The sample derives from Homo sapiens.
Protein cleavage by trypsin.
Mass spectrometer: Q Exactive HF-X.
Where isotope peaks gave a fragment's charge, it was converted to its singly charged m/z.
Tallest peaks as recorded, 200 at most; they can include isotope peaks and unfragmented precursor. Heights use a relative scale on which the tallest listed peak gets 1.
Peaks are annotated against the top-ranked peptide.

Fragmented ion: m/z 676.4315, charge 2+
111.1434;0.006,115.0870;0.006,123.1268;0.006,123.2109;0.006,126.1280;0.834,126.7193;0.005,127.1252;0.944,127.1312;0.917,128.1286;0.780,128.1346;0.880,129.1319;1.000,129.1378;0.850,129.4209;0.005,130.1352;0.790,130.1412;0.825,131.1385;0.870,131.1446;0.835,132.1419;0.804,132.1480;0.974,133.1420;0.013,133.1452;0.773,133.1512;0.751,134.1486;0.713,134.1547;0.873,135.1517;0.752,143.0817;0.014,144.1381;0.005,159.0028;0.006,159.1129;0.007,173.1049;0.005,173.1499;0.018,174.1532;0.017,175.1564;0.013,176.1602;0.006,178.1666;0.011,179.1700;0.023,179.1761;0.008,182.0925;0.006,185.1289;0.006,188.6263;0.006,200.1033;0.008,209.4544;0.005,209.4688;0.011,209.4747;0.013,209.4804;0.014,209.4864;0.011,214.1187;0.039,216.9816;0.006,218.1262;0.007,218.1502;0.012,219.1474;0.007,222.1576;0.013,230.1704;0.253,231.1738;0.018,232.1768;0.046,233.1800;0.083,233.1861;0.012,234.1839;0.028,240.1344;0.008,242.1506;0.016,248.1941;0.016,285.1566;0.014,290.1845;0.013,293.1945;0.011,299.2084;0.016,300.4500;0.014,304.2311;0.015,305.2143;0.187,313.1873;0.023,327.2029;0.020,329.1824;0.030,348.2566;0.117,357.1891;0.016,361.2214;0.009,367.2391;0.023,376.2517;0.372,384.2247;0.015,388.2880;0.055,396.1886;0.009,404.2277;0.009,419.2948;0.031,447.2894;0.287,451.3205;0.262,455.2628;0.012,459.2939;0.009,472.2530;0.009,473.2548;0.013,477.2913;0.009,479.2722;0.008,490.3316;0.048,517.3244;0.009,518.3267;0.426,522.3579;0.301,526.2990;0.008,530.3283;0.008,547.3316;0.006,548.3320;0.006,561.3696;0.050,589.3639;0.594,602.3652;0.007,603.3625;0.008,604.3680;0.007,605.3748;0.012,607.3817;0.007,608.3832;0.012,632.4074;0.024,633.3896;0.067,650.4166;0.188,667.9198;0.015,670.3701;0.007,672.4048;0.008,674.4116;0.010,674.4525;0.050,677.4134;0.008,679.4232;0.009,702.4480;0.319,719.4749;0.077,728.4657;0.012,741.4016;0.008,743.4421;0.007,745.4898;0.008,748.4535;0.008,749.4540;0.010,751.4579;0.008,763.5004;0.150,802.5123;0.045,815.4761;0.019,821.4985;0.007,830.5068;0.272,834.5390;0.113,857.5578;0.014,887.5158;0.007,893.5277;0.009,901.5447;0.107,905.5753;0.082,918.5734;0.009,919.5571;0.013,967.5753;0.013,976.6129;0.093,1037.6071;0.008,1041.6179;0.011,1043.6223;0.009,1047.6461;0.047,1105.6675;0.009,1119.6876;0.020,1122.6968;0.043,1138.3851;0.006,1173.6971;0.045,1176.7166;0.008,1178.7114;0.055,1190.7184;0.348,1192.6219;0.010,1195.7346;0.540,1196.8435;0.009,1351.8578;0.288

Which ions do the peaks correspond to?
451.32 = y1 | 522.36 = y2 | 650.42 = y3 | 763.50 = y4 | 834.54 = y5 | 905.58 = y6 | 976.61 = y7 | 376.25 = b1 | 447.29 = b2 | 518.33 = b3 | 589.36 = b4 | 702.45 = b5 | 830.51 = b6 | 901.54 = b7 | 632.41 = y3-H2O | 633.39 = y3-NH3 | 745.49 = y4-H2O | 348.26 = a1 | 419.29 = a2 | 490.33 = a3 | 561.37 = a4 | 674.45 = a5 | 802.51 = a6 | 667.92 = p-NH3(2+) | 1351.86 = p | 115.09 = int(AA-CO) | 143.08 = int(AA) | 185.13 = int(AL) | 200.10 = int(QA) | 214.12 = int(AAA) | 242.15 = int(LQ) | 313.19 = int(ALQ) | 327.20 = int(AAAL) | 384.22 = int(AALQ) | 305.21 = intact tag | 126.13 = tag reporter | 127.13 = tag reporter | 127.13 = tag reporter | 128.13 = tag reporter | 128.13 = tag reporter | 129.13 = tag reporter | 129.14 = tag reporter | 130.14 = tag reporter | 130.14 = tag reporter | 131.14 = tag reporter | 131.14 = tag reporter | 132.14 = tag reporter | 132.15 = tag reporter | 133.14 = tag reporter | 133.15 = tag reporter | 133.15 = tag reporter | 134.15 = tag reporter | 134.15 = tag reporter | 135.15 = tag reporter

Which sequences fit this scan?
(+304.21)-AAAALQAK(+304.21) (prob. 99%)